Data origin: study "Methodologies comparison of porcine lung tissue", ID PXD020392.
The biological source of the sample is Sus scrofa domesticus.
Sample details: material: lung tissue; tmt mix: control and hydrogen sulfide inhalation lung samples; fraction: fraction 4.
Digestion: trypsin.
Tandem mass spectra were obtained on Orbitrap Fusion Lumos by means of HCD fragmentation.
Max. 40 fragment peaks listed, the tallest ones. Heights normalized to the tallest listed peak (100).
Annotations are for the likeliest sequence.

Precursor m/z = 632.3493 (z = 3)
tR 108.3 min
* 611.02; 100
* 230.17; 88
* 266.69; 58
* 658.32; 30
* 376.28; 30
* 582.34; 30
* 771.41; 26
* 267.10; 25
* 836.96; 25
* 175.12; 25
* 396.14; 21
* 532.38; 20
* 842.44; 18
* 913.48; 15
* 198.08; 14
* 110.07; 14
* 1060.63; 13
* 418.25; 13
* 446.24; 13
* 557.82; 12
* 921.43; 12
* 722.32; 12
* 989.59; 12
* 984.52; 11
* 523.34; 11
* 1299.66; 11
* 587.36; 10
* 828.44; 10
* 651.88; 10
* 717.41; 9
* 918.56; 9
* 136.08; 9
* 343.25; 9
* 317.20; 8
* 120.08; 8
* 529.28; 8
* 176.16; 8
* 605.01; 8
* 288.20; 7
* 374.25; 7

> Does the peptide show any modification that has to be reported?
Yes. To report: a TMT 6/10/11-plex tag on the N-terminus, oxidation on M3 and a TMT 6/10/11-plex tag on K12.

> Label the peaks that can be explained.
175.12 y1 +R
532.38 y2 +K[+229.1629]
266.69 y2(2+)
918.56 y6
989.59 y7 +A
1060.63 y8 +A
587.36 y9(2+) +L
651.88 y10(2+) +E
317.20 b1 +[+229.1629]-S
446.24 b2 +E
722.32 b4 +M[+15.9949]E
717.41 y4-NH3
529.28 b3-CH4SO
658.32 b4-CH4SO
771.41 b5-CH4SO
842.44 b6-CH4SO
913.48 b7-CH4SO
984.52 b8-CH4SO
1299.66 b11-CH4SO
418.25 a2
611.02 p-CH4SO(3+)
230.17 tag ion

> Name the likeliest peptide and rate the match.
1) [+229.1629]-SEM[+15.9949]ELAAALSDK[+229.1629]R (0.99)

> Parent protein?
Lamin-B2 (A0A8D1BXB3), residues 165 to 177; number of other genes with the same peptide: 2.

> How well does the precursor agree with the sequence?
Calculation gives m/z 632.3485, hence an error of +1.3 ppm.

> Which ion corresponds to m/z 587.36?
It is y9(2+) at m/z 587.36: the last 9 residues (LAAALSDKR), charge 2+.